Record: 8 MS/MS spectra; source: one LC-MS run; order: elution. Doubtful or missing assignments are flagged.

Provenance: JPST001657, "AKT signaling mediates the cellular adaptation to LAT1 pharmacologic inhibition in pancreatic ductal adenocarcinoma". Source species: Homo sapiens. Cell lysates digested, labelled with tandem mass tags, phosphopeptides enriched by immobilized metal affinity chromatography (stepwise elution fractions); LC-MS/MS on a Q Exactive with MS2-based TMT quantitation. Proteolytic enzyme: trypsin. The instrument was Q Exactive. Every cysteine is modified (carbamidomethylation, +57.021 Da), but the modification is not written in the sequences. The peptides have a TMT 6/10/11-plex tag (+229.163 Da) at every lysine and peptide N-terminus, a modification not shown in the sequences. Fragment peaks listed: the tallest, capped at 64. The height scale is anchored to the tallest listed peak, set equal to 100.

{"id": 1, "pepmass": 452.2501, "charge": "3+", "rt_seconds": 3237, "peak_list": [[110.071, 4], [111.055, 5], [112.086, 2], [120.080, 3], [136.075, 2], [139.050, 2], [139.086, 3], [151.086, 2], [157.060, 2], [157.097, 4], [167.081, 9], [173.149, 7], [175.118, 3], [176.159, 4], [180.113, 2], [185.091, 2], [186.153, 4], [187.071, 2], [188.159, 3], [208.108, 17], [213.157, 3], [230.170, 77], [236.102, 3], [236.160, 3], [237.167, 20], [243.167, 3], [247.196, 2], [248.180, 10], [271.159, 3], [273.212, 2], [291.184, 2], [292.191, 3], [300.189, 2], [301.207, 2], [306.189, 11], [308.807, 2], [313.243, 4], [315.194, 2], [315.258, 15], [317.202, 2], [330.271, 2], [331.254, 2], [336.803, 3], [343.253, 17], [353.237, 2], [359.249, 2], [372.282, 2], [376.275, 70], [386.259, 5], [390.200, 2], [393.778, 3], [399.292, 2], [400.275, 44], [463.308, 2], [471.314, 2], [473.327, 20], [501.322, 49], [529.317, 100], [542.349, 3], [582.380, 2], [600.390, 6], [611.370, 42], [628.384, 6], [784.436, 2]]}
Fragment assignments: 376.275: y1, 473.327: y2, 237.167: y2^2+, 343.253: b1, 400.275: b2, 529.317: b3, 628.384: b4, 359.249: y1-17, 542.349: y3-98, 315.194: y4-98^2+, 784.436: b6-98, 315.258: a1, 372.282: a2, 501.322: a3, 600.390: a4, 187.071: internal-GE, 230.170: cleaved tag
Ranking:
* IGEVSS(+79.97)PK (prob. 65%)
* IGEVS(+79.97)SPK (prob. 30%)
Organism: Homo sapiens
Observed mass: 1353.728 Da

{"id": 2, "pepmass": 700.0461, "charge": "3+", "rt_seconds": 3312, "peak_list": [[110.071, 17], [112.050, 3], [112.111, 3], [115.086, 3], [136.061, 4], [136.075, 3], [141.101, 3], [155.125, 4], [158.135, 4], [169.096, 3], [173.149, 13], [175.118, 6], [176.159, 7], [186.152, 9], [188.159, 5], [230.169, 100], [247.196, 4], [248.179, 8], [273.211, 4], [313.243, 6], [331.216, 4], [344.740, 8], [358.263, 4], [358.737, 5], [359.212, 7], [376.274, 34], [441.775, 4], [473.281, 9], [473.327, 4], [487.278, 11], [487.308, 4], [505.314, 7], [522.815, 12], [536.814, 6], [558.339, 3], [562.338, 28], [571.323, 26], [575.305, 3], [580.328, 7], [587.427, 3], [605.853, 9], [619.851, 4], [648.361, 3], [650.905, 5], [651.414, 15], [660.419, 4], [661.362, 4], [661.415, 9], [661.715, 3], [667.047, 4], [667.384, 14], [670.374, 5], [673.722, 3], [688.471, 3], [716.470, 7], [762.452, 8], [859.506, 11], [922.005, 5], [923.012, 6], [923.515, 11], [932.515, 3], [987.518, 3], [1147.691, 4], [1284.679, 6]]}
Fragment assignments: 376.274: y1, 505.314: y2, 562.338: y3, 762.452: y5, 859.506: y6, 359.212: b1, 716.470: b2, 358.737: b2^2+, 487.278: b4^2+, 536.814: b5^2+, 358.263: y1-18, 487.308: y2-18, 1284.679: y10-98, 571.323: b6-98^2+, 619.851: b7-98^2+, 670.374: b8-98^2+, 331.216: a1, 688.471: a2, 667.384: prec-98^3+, 230.169: cleaved tag
Ranking:
* EKPCVS(+79.97)PTVGEK (prob. 99%)
Modifications: phosphorylation on S6
Intensity explained: 53%
Organism: Homo sapiens
Observed mass: 2097.116 Da

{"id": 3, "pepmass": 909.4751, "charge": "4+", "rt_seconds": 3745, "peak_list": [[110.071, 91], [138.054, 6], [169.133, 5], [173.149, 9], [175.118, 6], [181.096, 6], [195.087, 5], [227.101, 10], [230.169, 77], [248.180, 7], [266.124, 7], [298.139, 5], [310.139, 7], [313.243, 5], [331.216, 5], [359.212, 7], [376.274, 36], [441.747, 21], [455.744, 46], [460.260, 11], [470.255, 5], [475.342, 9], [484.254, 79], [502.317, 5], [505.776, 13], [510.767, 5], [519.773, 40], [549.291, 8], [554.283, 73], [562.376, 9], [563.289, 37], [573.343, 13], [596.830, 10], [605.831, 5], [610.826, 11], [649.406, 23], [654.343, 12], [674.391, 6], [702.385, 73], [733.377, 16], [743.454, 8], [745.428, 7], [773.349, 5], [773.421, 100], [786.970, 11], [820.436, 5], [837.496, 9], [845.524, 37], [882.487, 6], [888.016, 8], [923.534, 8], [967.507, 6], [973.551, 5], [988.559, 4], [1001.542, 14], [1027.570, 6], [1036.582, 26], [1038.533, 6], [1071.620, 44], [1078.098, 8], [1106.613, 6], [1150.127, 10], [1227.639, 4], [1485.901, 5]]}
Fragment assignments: 376.274: y1, 475.342: y2, 562.376: y3, 649.406: y4, 845.524: y6, 1071.620: y8, 1485.901: y10, 743.454: y10^2+, 786.970: y11^2+, 837.496: y12^2+, 888.016: y13^2+, 923.534: y14^2+, 1036.582: y16^2+, 359.212: b1, 460.260: b2, 573.343: b3, 702.385: b4, 773.421: b5, 455.744: b6^2+, 967.507: b7, 484.254: b7^2+, 1038.533: b8, 519.773: b8^2+, 563.289: b9^2+, 1027.570: y16-18^2+, 1078.098: y17-98^2+, 1106.613: y18-98^2+, 1150.127: y19-98^2+, 510.767: b8-18^2+, 554.283: b9-18^2+, 610.826: b10-18^2+, 654.343: b11-18^2+, 733.377: b13-98^2+, 331.216: a1, 674.391: a4, 745.428: a5, 195.087: internal-HG, 227.101: internal-PE, 266.124: internal-AHG, 298.139: internal-PEA, 502.317: internal-SGK, 110.071: imm. H, 230.169: cleaved tag
Ranking:
* ETLEAHGASISGT(+79.97)PEATTSGKPEPVSSVK (prob. 55%)
* ETLEAHGAS(+79.97)ISGTPEATTSGKPEPVSSVK (prob. 25%)
* ETLEAHGASIS(+79.97)GTPEATTSGKPEPVSSVK (prob. 15%)
Organism: Homo sapiens
Observed mass: 3633.871 Da

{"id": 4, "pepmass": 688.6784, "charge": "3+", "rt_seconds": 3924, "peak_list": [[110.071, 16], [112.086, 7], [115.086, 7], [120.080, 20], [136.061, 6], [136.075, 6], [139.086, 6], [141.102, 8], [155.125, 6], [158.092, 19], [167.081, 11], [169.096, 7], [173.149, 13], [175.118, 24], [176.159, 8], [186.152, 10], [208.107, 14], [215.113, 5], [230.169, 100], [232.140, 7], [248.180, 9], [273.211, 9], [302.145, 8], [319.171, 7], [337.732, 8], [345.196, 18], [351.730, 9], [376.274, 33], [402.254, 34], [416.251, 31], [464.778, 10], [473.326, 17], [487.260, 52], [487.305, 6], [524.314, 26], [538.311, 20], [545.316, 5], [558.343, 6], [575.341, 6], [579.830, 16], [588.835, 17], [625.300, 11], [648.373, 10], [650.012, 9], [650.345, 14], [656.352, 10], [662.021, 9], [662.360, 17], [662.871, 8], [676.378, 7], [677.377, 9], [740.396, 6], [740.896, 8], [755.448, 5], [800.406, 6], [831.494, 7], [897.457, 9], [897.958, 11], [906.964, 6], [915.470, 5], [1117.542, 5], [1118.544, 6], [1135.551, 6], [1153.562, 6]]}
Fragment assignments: 175.118: y1, 232.140: y2, 319.171: y3, 487.260: y5, 345.196: b1, 351.730: b2^2+, 831.494: b3, 416.251: b3^2+, 464.778: b4^2+, 538.311: b5^2+, 588.835: b6^2+, 158.092: y1-17, 215.113: y2-17, 302.145: y3-17, 1135.551: y11-98, 579.830: b6-18^2+, 740.396: b9-98^2+, 112.086: imm. R-17, 120.080: imm. F, 230.169: cleaved tag, 740.896: b9-98^2+ isotope
Ranking:
* DKEPFTFSS(+79.97)PASGR (prob. 80%)
* DKEPFTFS(+79.97)SPASGR (prob. 10%)
* DKEPFT(+79.97)FSSPASGR (prob. 5%)
Organism: Homo sapiens
Observed mass: 2063.013 Da

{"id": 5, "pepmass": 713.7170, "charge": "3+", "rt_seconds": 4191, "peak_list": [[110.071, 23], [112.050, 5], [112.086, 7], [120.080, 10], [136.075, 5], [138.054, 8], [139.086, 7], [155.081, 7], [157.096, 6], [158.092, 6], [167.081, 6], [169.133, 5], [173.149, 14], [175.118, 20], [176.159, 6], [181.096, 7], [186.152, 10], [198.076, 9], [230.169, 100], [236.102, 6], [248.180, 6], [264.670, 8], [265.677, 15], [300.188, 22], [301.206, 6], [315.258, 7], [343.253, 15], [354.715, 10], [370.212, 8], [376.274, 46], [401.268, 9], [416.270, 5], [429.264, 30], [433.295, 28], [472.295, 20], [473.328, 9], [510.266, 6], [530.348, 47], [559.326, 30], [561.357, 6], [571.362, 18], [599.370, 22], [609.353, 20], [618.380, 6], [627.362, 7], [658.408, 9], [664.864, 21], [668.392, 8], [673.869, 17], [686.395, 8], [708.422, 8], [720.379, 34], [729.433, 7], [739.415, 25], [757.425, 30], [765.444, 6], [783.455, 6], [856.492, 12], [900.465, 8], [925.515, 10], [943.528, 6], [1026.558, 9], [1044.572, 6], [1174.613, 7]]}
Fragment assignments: 376.274: y1, 433.295: y2, 530.348: y3, 265.677: y3^2+, 343.253: b1, 472.295: b2, 559.326: b3, 757.425: b5, 856.492: b6, 943.528: b7, 1044.572: b8, 416.270: y2-17, 599.370: y4-98, 300.188: y4-98^2+, 686.395: y5-98, 783.455: y6-98, 739.415: b5-18, 925.515: b7-18, 1026.558: b8-18, 315.258: a1, 729.433: a5, 155.081: internal-PG, 230.169: cleaved tag
Ranking:
* LESPTVSTLTPSS(+79.97)PGK (prob. 95%)
Modifications: phosphorylation on S13
Intensity explained: 53%
Organism: Homo sapiens
Observed mass: 2138.129 Da

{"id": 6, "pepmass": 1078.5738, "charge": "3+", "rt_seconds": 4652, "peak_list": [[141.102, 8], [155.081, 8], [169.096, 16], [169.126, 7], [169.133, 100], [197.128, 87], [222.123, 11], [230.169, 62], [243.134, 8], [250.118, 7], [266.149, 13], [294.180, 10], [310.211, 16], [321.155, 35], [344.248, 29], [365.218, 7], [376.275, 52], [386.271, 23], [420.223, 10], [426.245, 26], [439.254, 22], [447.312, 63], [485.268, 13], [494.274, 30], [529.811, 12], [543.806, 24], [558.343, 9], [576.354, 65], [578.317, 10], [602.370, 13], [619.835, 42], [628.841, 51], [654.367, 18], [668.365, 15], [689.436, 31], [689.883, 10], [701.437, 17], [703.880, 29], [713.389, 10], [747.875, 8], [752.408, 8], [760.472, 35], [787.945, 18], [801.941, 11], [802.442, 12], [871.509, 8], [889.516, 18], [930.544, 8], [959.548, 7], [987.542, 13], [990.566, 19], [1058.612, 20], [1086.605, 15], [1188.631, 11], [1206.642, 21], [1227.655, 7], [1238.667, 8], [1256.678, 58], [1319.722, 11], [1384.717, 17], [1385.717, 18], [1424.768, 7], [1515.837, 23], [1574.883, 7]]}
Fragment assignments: 376.275: y1, 447.312: y2, 576.354: y3, 689.436: y4, 760.472: y5, 889.516: y6, 990.566: y7, 1206.642: y9, 1319.722: y10, 1515.837: y12, 386.271: b1, 987.542: b7, 494.274: b7^2+, 1086.605: b8, 543.806: b8^2+, 558.343: y3-18, 871.509: y6-18, 1188.631: y9-18, 654.367: b4-17, 485.268: b7-18^2+, 578.317: b9-98^2+, 1256.678: b10-98, 628.841: b10-98^2+, 1424.768: b12-98, 959.548: a7, 1058.612: a8, 141.102: internal-PA-28, 169.096: internal-PA, 169.133: internal-PV-28, 197.128: internal-PV, 243.134: internal-IE, 266.149: internal-PAP, 294.180: internal-PVP, 310.211: internal-PVI, 365.218: internal-PAPV, 439.254: internal-PVIE, 230.169: cleaved tag
Ranking:
* RPSTSQTVS(+79.97)TPAPVPVIESTEAIEAK (prob. 65%)
* RPSTSQTVST(+79.97)PAPVPVIESTEAIEAK (prob. 35%)
Organism: Homo sapiens
Observed mass: 3232.700 Da

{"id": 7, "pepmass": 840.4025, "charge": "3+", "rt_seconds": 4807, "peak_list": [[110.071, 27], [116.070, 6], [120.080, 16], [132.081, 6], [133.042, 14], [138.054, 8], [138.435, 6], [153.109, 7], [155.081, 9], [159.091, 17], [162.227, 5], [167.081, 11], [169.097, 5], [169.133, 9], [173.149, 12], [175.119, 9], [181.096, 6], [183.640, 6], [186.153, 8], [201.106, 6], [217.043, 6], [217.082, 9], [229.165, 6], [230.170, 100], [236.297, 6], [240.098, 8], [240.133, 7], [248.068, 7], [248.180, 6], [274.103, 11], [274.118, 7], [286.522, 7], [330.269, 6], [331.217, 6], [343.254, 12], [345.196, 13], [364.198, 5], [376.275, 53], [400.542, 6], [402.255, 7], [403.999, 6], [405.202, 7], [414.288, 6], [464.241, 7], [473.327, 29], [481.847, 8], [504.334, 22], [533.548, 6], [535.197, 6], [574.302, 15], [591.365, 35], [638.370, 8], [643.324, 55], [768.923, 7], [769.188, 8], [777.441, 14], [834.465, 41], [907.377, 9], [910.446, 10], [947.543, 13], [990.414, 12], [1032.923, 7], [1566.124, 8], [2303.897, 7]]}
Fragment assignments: 376.275: y1, 504.334: y2, 591.365: y3, 777.441: y4, 834.465: y5, 947.543: y6, 345.196: b1, 574.302: b3, 643.324: b4-98, 907.377: b6-18, 274.103: internal-SEG, 133.042: imm. C(cam), 159.091: imm. W, 230.170: cleaved tag
Ranking:
* DTQS(+79.97)PSTCSEGLLGWSQK (prob. 95%)
Modifications: phosphorylation on S4
Intensity explained: 50%
Organism: Homo sapiens
Observed mass: 2518.186 Da

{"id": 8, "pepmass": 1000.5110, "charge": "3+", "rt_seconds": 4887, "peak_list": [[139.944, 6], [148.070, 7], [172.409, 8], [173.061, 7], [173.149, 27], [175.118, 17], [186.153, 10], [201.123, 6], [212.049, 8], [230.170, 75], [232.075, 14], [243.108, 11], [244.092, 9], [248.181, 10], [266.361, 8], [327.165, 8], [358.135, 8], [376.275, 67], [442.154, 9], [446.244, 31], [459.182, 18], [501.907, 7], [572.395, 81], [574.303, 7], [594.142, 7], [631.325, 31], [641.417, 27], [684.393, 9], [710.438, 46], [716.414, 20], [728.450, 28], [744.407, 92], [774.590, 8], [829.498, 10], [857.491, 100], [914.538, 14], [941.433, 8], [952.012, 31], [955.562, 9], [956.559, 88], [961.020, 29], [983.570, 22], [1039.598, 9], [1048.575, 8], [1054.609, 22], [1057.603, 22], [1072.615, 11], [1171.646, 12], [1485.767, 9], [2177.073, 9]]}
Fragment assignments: 376.275: y1, 572.395: y3, 446.244: b2, 574.303: b3, 631.325: b4, 744.407: b5, 857.491: b6, 956.559: b7, 1057.603: b8, 1171.646: b9, 1485.767: b12, 641.417: y4-98, 728.450: y5-98, 1072.615: y9-98, 1039.598: b8-18, 716.414: a5, 829.498: a6, 201.123: internal-VT, 232.075: internal-AC, 243.108: internal-NQ, 244.092: internal-DQ, 358.135: internal-NQD, 459.182: internal-TNQD, 230.170: cleaved tag
Ranking:
* TDQGILVTNQDACALASSVSS(+79.97)PVK (prob. 98%)
Modifications: phosphorylation on S21
Intensity explained: 69%
Organism: Homo sapiens
Observed mass: 2998.511 Da